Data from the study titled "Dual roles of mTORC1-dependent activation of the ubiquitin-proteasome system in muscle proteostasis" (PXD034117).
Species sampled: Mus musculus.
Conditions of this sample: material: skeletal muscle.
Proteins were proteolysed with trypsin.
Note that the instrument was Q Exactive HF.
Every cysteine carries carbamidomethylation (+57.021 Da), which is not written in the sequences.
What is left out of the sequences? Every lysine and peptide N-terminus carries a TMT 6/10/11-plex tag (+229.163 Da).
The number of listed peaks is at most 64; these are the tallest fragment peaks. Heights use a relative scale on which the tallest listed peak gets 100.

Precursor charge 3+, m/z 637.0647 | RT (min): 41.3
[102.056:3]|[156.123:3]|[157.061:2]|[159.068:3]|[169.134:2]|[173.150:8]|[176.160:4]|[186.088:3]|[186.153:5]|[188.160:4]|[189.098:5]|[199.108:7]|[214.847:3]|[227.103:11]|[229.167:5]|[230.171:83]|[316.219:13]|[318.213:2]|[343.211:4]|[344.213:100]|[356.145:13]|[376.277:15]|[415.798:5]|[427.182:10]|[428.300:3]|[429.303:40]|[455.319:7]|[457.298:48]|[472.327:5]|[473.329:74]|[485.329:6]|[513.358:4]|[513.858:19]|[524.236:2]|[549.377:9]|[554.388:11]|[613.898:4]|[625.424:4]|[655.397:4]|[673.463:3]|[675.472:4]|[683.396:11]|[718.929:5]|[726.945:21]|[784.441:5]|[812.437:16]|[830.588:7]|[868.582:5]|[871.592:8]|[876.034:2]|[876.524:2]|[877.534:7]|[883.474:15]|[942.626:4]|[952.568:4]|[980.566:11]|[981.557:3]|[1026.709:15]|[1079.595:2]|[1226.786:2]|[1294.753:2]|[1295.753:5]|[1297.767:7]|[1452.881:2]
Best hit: NIPEEAPVKPK
Probability: 0.99
PTMs: only the fixed ones | Elemental formula: C79[13C]12H152N17[15N]3O23 | Mass error: +3.7 ppm | Share of listed intensity explained: 81% | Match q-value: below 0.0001 | From protein: NAD(P) transhydrogenase, mitochondrial (Nnt, Q61941) | Measured neutral mass: 1908.172 Da | Residues the ladder does not order: P3-E4, P7-V8
Assignments: 102.056 -> imm(E) | 199.108 -> int. PE-28 | 227.103 -> int. PE | 230.171 -> intact tag | 316.219 -> a1 | 344.213 -> b1 | 356.145 -> int. PEE | 376.277 -> y1 | 415.798 -> y3^2 | 427.182 -> int. PEEA | 429.303 -> a2 | 455.319 -> y2-18 | 457.298 -> b2 | 473.329 -> y2 | 513.858 -> y5^2 | 524.236 -> int. PEEAP | 549.377 -> y6^2 | 554.388 -> int. PVK | 613.898 -> y7^2 | 625.424 -> int. APVK | 655.397 -> a4 | 683.396 -> b4 | 718.929 -> b9^2 | 726.945 -> y9^2 | 784.441 -> a5 | 812.437 -> b5 | 830.588 -> y3 | 883.474 -> b6 | 1026.709 -> y5 | 1079.595 -> b8 | 1226.786 -> y7 | 1452.881 -> y9